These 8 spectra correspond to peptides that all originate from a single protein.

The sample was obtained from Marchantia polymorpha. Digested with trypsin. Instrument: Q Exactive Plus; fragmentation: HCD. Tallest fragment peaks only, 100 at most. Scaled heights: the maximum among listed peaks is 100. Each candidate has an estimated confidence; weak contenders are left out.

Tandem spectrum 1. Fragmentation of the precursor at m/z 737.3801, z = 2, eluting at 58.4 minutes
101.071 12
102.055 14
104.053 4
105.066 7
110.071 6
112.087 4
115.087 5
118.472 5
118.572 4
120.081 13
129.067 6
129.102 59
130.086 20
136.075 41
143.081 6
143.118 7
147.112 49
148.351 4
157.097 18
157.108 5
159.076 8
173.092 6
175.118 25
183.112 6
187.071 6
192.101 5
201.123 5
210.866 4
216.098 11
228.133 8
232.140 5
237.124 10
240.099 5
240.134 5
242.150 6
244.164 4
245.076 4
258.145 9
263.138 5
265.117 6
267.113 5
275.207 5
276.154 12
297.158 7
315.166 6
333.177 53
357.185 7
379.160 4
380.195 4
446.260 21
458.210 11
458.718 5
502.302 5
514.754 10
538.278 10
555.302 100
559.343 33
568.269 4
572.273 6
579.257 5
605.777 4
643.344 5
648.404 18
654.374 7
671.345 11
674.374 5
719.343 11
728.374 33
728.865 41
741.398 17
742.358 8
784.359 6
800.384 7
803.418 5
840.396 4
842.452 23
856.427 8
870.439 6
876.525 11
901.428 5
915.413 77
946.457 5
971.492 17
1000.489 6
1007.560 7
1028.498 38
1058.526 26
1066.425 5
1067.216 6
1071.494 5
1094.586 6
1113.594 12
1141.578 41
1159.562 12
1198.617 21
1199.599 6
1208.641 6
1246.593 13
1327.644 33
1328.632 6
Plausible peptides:
1) RAESQVEDLLGEK, 0.99
Identified fragments: y1 +K (147.112), y2 +E (276.154), y3 +G (333.177), y4 +L (446.260), y5 +L (559.343), y6 +D (674.374), y7 +E (803.418), b3 +RAE (357.185), b5 +SQ (572.273), b6 +V (671.345), b7 +E (800.384), b8 +D (915.413), b8 2+ (458.210), b9 +L (1028.498), b9 2+ (514.754), b10 +L (1141.578), b11 +G (1198.617), b12 +E (1327.644), y1-H2O (129.102), y1-NH3 (130.086), y2-H2O (258.145), y3-H2O (315.166), p-H2O 2+ (728.374), p-NH3 2+ (728.865), internal GE-CO (159.076), internal GE (187.071), internal SQ (216.098), internal ED (245.076), imm Q (101.071), imm E (102.055), imm R-NH3 (112.087)
Probable co-eluting peptide: VGASTSETSVPPWR/2 at m/z 737.37, with b2 (157.097), y1 (175.118), b3 (228.133), y4 (555.302), y5 (654.374), y6 (741.398), y7 (842.452), y8 (971.492), y9 (1058.526)

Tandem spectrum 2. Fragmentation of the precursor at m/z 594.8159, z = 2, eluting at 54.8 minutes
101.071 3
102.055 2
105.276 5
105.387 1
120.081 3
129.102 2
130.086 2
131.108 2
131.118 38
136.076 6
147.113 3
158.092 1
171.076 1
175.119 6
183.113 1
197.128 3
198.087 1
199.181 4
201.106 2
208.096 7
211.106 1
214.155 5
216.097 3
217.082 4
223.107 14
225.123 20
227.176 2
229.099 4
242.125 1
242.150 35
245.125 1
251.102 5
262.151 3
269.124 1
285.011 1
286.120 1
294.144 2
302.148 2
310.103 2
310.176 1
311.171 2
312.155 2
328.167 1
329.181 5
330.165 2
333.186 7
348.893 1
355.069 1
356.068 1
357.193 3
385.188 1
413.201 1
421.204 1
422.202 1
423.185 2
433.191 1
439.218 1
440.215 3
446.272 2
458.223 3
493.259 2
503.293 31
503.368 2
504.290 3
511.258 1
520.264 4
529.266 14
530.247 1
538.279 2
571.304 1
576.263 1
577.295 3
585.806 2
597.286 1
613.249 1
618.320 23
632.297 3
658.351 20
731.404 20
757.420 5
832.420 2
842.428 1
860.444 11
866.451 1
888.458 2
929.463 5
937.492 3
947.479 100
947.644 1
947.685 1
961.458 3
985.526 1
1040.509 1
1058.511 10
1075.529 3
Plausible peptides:
1) LQSELDGLASR, 0.99
Identified fragments: y1 +R (175.119), y2 +S (262.151), y3 +A (333.186), y4 +L (446.272), y5 +G (503.293), y6 +D (618.320), y7 +L (731.404), y8 +E (860.444), y9 +S (947.479), y10 +Q (1075.529), b2 +LQ (242.150), b3 +S (329.181), b4 +E (458.223), b5 +L (571.304), y1-NH3 (158.092), y2-NH3 (245.125), y8-H2O (842.428), y9-H2O (929.463), y10-NH3 (1058.511), y10-H2O 2+ (529.266), b2-NH3 (225.123), b3-H2O (311.171), b3-NH3 (312.155), b4-H2O (440.215), a2 (214.155), p-H2O 2+ (585.806), internal QS-H2O (198.087), internal QS (216.097), internal SE (217.082), internal SEL (330.165), imm Q (101.071), imm E (102.055)
Probable co-eluting peptide: FGPMVPNGGSVK/2 at m/z 595.31, with y1 (147.113), b3 (302.148), b4 (433.191), y7 (658.351), y8 (757.420), y9 (888.458)

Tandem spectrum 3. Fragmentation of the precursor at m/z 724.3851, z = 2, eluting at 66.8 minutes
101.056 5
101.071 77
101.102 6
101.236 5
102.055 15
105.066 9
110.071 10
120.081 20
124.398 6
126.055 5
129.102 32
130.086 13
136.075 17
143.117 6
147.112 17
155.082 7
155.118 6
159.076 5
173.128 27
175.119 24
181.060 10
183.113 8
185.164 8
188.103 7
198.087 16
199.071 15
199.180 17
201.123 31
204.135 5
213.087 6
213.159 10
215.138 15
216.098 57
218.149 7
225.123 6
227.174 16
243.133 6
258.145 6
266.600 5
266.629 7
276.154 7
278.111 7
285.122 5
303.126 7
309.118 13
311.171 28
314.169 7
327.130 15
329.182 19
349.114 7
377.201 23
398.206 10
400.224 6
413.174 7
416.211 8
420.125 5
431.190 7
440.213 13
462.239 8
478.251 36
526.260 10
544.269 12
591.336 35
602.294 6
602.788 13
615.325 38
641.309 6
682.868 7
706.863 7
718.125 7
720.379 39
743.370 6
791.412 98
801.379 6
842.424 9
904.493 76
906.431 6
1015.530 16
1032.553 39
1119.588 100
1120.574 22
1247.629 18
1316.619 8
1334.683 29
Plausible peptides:
1) ISQSQLAELTTEK, 0.99
Identified fragments: y1 +K (147.112), y2 +E (276.154), y3 +T (377.201), y4 +T (478.251), y5 +L (591.336), y6 +E (720.379), y7 +A (791.412), y8 +L (904.493), y9 +Q (1032.553), y10 +S (1119.588), y11 +Q (1247.629), y12 +S (1334.683), b2 +IS (201.123), b3 +Q (329.182), b4 +S (416.211), b5 +Q (544.269), y1-H2O (129.102), y1-NH3 (130.086), y2-H2O (258.145), y9-NH3 (1015.530), y11-H2O 2+ (615.325), b2-H2O (183.113), b3-H2O (311.171), b4-H2O (398.206), b5-H2O (526.260), a2 (173.128), internal SQ-CO (188.103), internal SQ-H2O (198.087), internal LT (215.138), internal SQ (216.098), internal EL-H2O (225.123), internal EL (243.133), internal SQS (303.126), internal LAE (314.169), internal SQSQ (431.190), imm Q (101.071), imm E (102.055)

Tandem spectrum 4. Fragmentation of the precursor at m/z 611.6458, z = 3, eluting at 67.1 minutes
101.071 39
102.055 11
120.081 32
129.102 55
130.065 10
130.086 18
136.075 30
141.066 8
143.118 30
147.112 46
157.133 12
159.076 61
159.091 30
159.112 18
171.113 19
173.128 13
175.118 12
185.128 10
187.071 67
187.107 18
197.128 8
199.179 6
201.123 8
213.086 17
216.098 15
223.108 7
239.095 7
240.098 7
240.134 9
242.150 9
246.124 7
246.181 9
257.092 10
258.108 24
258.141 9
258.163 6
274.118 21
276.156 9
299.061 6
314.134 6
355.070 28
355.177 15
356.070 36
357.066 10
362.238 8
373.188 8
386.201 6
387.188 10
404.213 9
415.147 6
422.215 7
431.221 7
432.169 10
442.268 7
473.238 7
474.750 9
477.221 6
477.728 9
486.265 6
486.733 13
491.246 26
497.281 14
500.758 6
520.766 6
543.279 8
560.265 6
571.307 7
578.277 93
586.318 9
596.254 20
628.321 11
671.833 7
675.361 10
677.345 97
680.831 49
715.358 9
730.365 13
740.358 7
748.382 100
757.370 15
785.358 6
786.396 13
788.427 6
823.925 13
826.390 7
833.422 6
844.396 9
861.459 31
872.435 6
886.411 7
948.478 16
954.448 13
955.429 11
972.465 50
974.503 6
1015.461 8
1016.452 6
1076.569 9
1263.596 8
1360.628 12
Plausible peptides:
1) DAAEKLESQLAVSSQEK, 0.99
Identified fragments: y1 +K (147.112), y2 +E (276.156), y3 +Q (404.213), y4 +S (491.246), y4 2+ (246.124), y5 +S (578.277), y6 +V (677.345), y7 +A (748.382), y8 +L (861.459), y10 +SQ (1076.569), y14 2+ (788.427), y15 2+ +A (823.925), b2 +DA (187.071), b3 +A (258.108), b6 +EKL (628.321), b7 +E (757.370), b8 +S (844.396), b9 +Q (972.465), b9 2+ (486.733), b10 2+ +L (543.279), b13 2+ +AVS (671.833), b14 2+ +S (715.358), y1-H2O (129.102), y1-NH3 (130.086), y2-H2O (258.141), y3-H2O (386.201), y3-NH3 (387.188), y4-H2O (473.238), y5-H2O (560.265), y7-H2O (730.365), y9-H2O 2+ (486.265), b3-H2O (240.098), b7-NH3 (740.358), b8-H2O (826.390), b9-H2O (954.448), b9-NH3 (955.429), b9-H2O 2+ (477.728), a2 (159.076), internal AV-CO (143.118), internal LA-CO (157.133), internal VS-CO (159.112), internal AV (171.113), internal LA (185.128), internal VS (187.107), internal SQ (216.098), internal QL (242.150), internal SSQE (432.169), internal AEKL (442.268), imm Q (101.071), imm E (102.055)

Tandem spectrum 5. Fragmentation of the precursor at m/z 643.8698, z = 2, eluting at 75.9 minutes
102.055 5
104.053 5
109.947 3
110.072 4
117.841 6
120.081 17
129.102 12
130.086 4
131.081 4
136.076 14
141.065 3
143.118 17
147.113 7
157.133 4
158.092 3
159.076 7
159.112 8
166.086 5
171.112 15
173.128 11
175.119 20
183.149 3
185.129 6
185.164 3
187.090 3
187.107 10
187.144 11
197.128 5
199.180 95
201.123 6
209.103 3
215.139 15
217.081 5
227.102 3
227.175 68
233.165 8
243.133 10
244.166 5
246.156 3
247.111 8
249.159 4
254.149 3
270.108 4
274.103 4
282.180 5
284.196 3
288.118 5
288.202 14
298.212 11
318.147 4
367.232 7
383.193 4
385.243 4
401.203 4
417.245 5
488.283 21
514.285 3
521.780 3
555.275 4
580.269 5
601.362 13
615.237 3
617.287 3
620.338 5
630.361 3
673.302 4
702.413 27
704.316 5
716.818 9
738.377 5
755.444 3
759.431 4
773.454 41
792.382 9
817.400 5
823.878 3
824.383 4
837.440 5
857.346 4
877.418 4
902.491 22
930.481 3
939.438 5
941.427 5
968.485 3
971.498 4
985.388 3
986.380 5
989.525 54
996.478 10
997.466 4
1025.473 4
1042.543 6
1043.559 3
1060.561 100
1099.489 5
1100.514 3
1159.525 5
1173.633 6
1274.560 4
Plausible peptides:
1) LLASEATIAELR, 0.99
Identified fragments: y1 +R (175.119), y2 +L (288.202), y3 +E (417.245), y4 +A (488.283), y5 +I (601.362), y6 +T (702.413), y7 +A (773.454), y8 +E (902.491), y9 +S (989.525), y10 +A (1060.561), y11 +L (1173.633), b2 +LL (227.175), b3 +A (298.212), b4 +S (385.243), b5 +E (514.285), y1-NH3 (158.092), y7-H2O (755.444), y10-H2O (1042.543), y10-H2O 2+ (521.780), b4-H2O (367.232), a2 (199.180), internal AS-CO (131.081), internal AS-H2O (141.065), internal LA-CO (157.133), internal AS (159.076), internal LA (185.129), internal TI-CO (187.144), internal TI-H2O (197.128), internal TI (215.139), internal SE (217.081), internal EL (243.133), internal ASE-H2O (270.108), internal ASE (288.118), internal LASE (401.203), imm E (102.055)

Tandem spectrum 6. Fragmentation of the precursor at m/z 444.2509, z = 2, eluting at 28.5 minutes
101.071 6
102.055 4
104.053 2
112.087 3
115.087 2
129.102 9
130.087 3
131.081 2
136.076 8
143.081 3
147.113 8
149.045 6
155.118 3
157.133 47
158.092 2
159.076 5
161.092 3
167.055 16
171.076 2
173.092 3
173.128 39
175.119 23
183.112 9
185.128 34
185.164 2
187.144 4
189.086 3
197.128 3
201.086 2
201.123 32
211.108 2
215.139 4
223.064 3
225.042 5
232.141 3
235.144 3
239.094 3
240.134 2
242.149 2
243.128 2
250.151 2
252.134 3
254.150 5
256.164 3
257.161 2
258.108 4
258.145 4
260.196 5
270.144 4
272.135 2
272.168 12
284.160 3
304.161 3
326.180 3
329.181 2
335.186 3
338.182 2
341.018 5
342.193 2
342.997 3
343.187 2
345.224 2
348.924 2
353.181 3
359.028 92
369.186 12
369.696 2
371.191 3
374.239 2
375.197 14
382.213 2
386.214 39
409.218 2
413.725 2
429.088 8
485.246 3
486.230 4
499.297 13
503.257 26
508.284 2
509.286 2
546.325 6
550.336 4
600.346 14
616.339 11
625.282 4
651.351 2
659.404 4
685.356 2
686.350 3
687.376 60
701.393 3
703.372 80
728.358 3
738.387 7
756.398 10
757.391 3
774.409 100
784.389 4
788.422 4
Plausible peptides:
1) LASLQAER, 0.95
Identified fragments: y1 +R (175.119), y2 +E (304.161), y3 +A (375.197), y4 +Q (503.257), y4 2+ (252.134), y5 +L (616.339), y6 +S (703.372), y7 +A (774.409), b2 +LA (185.128), y1-NH3 (158.092), y4-H2O (485.246), y4-NH3 (486.230), y4-H2O 2+ (243.128), y6-H2O (685.356), y6-NH3 (686.350), y6-H2O 2+ (343.187), y7-H2O (756.398), b3-H2O (254.150), a2 (157.133), internal SLQ (329.181), imm Q (101.071), imm E (102.055), imm R-NH3 (112.087)

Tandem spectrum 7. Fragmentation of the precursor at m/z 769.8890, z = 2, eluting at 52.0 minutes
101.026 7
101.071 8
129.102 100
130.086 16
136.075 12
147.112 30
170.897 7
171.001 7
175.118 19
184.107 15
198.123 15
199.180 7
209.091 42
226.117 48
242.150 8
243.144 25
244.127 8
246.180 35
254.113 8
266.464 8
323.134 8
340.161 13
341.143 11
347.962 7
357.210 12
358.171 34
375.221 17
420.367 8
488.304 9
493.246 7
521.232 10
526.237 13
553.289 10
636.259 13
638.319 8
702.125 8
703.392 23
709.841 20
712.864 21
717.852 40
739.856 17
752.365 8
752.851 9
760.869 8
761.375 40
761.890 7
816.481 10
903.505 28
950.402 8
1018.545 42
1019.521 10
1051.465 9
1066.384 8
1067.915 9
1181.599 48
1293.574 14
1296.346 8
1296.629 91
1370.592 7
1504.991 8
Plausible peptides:
1) NKDYDSINTLEVK, 0.99
Identified fragments: y1 +K (147.112), y2 +V (246.180), y3 +E (375.221), y4 +L (488.304), y6 +NT (703.392), y7 +I (816.481), y8 +S (903.505), y9 +D (1018.545), y10 +Y (1181.599), y11 +D (1296.629), y12 2+ +K (712.864), b2 +NK (243.144), b3 +D (358.171), b4 +Y (521.232), b5 +D (636.259), b9 (1051.465), b9 2+ (526.237), b11 +LE (1293.574), y1-H2O (129.102), y1-NH3 (130.086), y3-H2O (357.210), b2-NH3 (226.117), b3-H2O (340.161), b3-NH3 (341.143), p-H2O 2+ (760.869), p-NH3 2+ (761.375), internal KD (244.127), imm Y (136.075)

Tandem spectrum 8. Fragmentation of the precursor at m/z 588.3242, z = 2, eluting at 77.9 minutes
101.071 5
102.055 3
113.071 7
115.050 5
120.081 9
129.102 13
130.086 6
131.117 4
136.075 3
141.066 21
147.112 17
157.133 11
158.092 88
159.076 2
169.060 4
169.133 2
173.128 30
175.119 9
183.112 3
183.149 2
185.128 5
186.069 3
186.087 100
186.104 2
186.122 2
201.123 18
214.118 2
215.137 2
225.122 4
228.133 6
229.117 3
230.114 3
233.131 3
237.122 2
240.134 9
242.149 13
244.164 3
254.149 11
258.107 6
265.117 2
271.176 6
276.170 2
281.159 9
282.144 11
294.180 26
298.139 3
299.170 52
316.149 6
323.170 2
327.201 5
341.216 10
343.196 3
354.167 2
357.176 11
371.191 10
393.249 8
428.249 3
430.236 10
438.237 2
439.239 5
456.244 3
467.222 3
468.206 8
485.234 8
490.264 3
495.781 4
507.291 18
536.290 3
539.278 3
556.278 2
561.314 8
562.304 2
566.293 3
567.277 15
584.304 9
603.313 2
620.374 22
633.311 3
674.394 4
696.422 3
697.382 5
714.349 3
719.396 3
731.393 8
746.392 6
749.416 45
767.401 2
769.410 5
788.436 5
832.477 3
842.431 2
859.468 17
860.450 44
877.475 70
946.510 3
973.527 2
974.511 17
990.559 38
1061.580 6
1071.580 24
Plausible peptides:
1) NAIQELNVFK, 0.99
Identified fragments: y1 +K (147.112), y2 +F (294.180), y3 +V (393.249), y4 +N (507.291), y5 +L (620.374), y6 +E (749.416), y7 +Q (877.475), y7 2+ (439.239), y8 +I (990.559), y8 2+ (495.781), b2 +NA (186.087), b3 +I (299.170), y1-H2O (129.102), y1-NH3 (130.086), y2-H2O (276.170), y4-NH3 (490.264), y7-H2O (859.468), y7-NH3 (860.450), y7-H2O 2+ (430.236), y8-NH3 (973.527), b2-NH3 (169.060), b3-H2O (281.159), b3-NH3 (282.144), a2 (158.092), a3 (271.176), internal AI-CO (157.133), internal AI (185.128), internal NV-CO (186.122), internal NV (214.118), internal LN (228.133), internal QE-CO (230.114), internal IQ (242.149), internal QE (258.107), internal LNV (327.201), internal ELN (357.176), internal IQE (371.191), internal ELNV (456.244), internal QELN (485.234), imm Q (101.071), imm E (102.055), imm F (120.081)

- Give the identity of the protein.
  C2 domain-containing protein (AXG93_879s1070, A0A176WS12).